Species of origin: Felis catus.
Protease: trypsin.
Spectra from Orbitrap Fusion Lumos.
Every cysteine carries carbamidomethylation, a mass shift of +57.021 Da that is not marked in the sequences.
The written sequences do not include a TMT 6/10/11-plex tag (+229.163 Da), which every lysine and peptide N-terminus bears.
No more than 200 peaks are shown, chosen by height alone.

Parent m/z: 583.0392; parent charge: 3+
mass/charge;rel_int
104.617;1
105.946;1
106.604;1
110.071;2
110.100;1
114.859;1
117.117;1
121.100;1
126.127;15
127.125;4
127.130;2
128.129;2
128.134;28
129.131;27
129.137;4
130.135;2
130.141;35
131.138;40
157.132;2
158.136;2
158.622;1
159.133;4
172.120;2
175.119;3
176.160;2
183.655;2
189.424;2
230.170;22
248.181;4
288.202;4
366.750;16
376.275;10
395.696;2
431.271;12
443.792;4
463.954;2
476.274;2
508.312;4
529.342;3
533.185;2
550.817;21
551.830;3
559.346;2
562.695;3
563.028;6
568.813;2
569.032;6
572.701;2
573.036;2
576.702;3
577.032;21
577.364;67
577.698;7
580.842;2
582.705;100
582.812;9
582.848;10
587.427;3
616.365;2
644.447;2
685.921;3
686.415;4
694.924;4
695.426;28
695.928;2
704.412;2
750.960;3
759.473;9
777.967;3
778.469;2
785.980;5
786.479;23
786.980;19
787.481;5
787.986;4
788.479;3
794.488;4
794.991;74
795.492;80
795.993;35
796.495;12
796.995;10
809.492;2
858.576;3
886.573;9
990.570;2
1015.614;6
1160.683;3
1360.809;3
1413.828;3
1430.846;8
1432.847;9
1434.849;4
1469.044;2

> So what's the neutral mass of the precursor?
The neutral mass is 1746.096 Da, from (m/z − 1.00728) × 3.

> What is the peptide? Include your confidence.
1) KGIEESLRK (confidence 0.99)

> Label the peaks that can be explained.
126.127	reporter
127.125	reporter
127.130	reporter
128.129	reporter
128.134	reporter
129.131	reporter
129.137	reporter
130.135	reporter
130.141	reporter
131.138	reporter
230.170	tag ion
366.750	y4++
376.275	y1
431.271	y5++
443.792	b4++
508.312	b5++
551.830	b6++
577.032	precursor-H2O+++
577.364	precursor-NH3+++
577.698	precursor-NH3+++ isotope
580.842	y8++
587.427	b1
644.447	b2
686.415	b8++
858.576	a4
886.573	b4
990.570	y6
1015.614	b5
1160.683	y8

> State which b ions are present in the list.
b1, b2, b4, b5, b6 and b8.

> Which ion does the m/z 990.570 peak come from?
m/z 990.570 is due to y6, that is, the last 6 residues (EESLRK), charge 1+.

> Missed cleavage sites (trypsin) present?
The chain stayed uncut after K1 and R8, which makes 2.